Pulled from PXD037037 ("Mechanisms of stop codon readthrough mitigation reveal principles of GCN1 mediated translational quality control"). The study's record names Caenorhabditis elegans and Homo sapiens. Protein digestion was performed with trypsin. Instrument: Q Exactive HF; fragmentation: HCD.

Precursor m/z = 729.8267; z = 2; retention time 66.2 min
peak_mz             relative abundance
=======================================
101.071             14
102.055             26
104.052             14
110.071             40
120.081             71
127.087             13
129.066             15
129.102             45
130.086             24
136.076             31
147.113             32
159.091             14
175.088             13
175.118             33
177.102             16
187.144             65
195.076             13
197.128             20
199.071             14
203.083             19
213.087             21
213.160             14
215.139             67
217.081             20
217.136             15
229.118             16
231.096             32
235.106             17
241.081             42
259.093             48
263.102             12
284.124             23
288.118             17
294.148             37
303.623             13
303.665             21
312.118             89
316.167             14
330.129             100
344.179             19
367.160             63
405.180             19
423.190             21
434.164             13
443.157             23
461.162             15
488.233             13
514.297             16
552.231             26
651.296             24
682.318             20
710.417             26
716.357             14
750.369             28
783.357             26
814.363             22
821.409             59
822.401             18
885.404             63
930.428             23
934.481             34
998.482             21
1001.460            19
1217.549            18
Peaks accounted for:
  147.11 y(1)
  294.15 y(2)
  423.19 y(3)
  552.23 y(4)
  651.30 y(5)
  814.36 y(6)
  885.40 y(7)
  998.48 y(8)
  259.09 b(2)
  330.13 b(3)
  129.10 y(1)-H2O
  130.09 y(1)-NH3
  405.18 y(3)-H2O
  488.23 y(4)-CH4SO
  750.37 y(6)-CH4SO
  934.48 y(8)-CH4SO
  241.08 b(2)-H2O
  312.12 b(3)-H2O
  443.16 b(4)-H2O
  102.06 a(1)
  231.10 a(2)
  316.17 internal AMI
  104.05 M immonium
  136.08 Y immonium
Sequence: EEAMIAYVEEM(+15.99)K
Probability correct: 99%
Modified residues: oxidation on M11
Molecular formula: C62H99N13O23S2
Theoretical neutral mass: 1457.6418 Da
Mass error: -2.0 ppm
Intensity explained: 46%
Bonds covered: 10 of 11
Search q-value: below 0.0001
Organism: Homo sapiens
Observed mass: 1457.639 Da
Order not shown by the fragments: none